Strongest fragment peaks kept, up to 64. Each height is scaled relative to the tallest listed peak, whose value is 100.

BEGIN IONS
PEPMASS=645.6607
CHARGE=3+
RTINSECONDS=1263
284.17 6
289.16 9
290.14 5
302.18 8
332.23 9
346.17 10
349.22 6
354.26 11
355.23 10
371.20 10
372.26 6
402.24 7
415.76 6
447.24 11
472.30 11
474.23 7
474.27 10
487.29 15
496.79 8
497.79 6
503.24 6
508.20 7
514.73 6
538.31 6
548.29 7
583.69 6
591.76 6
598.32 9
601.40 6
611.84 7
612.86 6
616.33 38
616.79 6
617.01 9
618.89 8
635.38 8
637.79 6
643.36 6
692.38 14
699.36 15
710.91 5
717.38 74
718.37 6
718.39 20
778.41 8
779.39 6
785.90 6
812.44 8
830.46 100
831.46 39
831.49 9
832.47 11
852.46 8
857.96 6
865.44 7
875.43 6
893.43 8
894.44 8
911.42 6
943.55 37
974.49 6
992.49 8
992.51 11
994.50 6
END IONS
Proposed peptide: DVSSNIYNVILTEDQPK
Confidence: very strong
Mods: none
Calculated monoisotopic mass: 1933.9633 Da
Precursor mass error: -1.6 ppm
Bond coverage: 7 of 16
Labelled peaks: 830.46 = y7 | 717.38 = y6 | 831.46 = y7 M+1 | 616.33 = y5 or b6 | 943.55 = y8 | 699.36 = y6-H2O | 487.29 = y4 | 472.30 = y8^2+ | 447.24 = b8^2+ | 354.26 = y3-H2O | 992.51 = b9 | 371.20 = b4-H2O | 598.32 = b6-H2O or y5-H2O | 302.18 = b3 | 812.44 = y7-H2O | 496.79 = b9^2+ | 893.43 = b8 | 875.43 = b8-H2O | 284.17 = b3-H2O | 503.24 = b5 | 415.76 = y7^2+ | 718.37 = y6 M+1 | 974.49 = b9-H2O

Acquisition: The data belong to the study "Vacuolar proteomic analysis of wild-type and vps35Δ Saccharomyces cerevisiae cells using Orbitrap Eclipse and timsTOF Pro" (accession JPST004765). The origin of the sample is Saccharomyces cerevisiae. Vacuoles isolated from stationary-phase yeast cells; label-free LC-MS/MS acquired on Orbitrap Eclipse and timsTOF Pro for cross-validation. Experimental condition: strain: BY4741; material: isolated vacuoles; genotype: vps35 deletion; time: stationary phase. The digesting enzyme was trypsin. Fragment masses are of low resolution, good to about 0.5 m/z.